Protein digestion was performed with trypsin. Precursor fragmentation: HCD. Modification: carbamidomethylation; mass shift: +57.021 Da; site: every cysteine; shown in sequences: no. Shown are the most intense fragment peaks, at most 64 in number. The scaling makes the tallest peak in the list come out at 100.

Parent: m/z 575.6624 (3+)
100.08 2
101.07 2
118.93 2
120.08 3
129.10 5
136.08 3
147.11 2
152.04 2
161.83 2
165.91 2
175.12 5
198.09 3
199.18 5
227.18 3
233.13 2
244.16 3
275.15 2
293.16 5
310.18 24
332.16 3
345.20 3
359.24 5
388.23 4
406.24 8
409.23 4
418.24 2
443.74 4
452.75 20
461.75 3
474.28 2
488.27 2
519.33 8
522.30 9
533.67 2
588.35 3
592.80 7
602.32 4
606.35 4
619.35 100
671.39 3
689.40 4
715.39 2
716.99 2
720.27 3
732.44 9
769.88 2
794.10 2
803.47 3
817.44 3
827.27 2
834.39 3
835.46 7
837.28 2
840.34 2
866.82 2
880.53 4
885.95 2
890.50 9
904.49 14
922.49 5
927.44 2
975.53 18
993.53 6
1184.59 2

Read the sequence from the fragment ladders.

At charge 3+, a precursor m/z of 575.6624 gives a neutral mass of 1723.965 Da.

y ladder, starting at 19.018 for water plus a proton, read from the C-terminus:
y1 175.12: +156.10 = R
y3 359.24: +184.12 = a gap consistent with A + L/I
y4 522.30: +163.06 = Y
y5 619.35: +97.05 = P
y6 732.44: +113.09 = L/I
y7 803.47: +71.03 = A
y8 890.50: +87.03 = S
Intact peptide (MH+) less the final y ion: 834.47 = residues not identified by this step

Reading from the N-terminal end, the b series starts at a proton (1.007):
b? 293.16: +292.15 = residues not identified by this step
b? 406.24: +113.08 = L/I
b? 519.33: +113.09 = L/I
b? 606.35: +87.02 = S
b? 835.46: +229.11 = a gap consistent with Q + T
b? 922.49: +87.03 = S
b? 993.53: +71.04 = A

These steps get as far as (292.15 Da)LLS(229.11 Da)SALPY(184.12 Da)R, leaving the gaps open. Mass does not tell L from I, so L stands for either.

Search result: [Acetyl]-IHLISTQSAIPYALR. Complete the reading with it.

292.15 Da is [Acetyl]-IH, whose residues add up to 292.154.
229.11 Da is TQ, whose residues add up to 229.106.
184.12 Da is AL, whose residues add up to 184.121.
The whole peptide comes to 1723.962 Da, against 1723.965 measured.

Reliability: confident
Peak identities:
101.07  immonium Q
136.08  immonium Y
175.12  y1
199.18  internal LI-CO
227.18  internal LI
275.15  b2-H2O
293.16  b2
310.18  y5(2+)
332.16  internal PYA
345.20  b6-H2O(2+)
359.24  y3
388.23  b3-H2O
406.24  b3
409.23  b7-H2O(2+)
418.24  b7(2+)
452.75  b8-H2O(2+)
461.75  b8(2+)
488.27  b9-H2O(2+)
519.33  b4
522.30  y4
588.35  b5-H2O
602.32  y5-NH3
606.35  b5
619.35  y5
689.40  b6-H2O
732.44  y6
803.47  y7
835.46  b7
890.50  y8
904.49  b8-H2O
922.49  b8
975.53  b9-H2O
993.53  b9